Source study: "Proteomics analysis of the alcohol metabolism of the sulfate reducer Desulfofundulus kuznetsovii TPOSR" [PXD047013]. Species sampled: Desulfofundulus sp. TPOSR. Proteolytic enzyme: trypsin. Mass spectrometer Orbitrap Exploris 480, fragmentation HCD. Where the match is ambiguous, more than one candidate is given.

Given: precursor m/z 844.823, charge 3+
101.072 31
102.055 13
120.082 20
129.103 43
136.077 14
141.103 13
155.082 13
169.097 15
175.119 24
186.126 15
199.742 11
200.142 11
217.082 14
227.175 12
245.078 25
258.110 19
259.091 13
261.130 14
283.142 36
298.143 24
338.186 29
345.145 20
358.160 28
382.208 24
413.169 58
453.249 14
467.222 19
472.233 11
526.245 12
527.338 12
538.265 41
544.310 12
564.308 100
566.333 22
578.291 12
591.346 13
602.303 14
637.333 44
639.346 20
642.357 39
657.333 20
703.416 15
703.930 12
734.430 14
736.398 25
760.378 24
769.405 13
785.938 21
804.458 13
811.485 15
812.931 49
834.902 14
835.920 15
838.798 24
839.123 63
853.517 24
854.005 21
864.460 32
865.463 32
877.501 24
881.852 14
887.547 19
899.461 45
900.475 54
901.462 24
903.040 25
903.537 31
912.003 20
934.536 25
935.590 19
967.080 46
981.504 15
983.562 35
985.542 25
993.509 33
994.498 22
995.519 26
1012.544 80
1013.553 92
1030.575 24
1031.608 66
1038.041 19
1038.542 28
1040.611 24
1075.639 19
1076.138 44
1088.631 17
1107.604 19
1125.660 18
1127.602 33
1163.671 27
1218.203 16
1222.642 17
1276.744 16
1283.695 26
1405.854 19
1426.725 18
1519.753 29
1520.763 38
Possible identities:
- EDLIEKVVRPIIPPELLNSTTR, 90%
Calculated monoisotopic mass: 2531.4323 Da
Matched intensity: 24%
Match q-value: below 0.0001
Neutral mass: 2531.447 Da
Residues whose order the peaks leave open: E1-D2, V7-I12, P13-E15, N18-T21
Fragment assignments: 102.06 [a1+] | 175.12 [y1+] | 217.08 [a2+] | 245.08 [b2+] | 358.16 [b3+] | 564.31 [y10++] | 578.29 [y5+] | 804.46 [y7+] | 903.04 [y16++] | 903.54 [y16++ M+1] | 967.08 [y17++] | 1012.54 [y9-H2O+] | 1013.55 [y9-H2O+ M+1] | 1031.61 [y18++] | 1127.60 [y10+] | 1405.85 [b12+]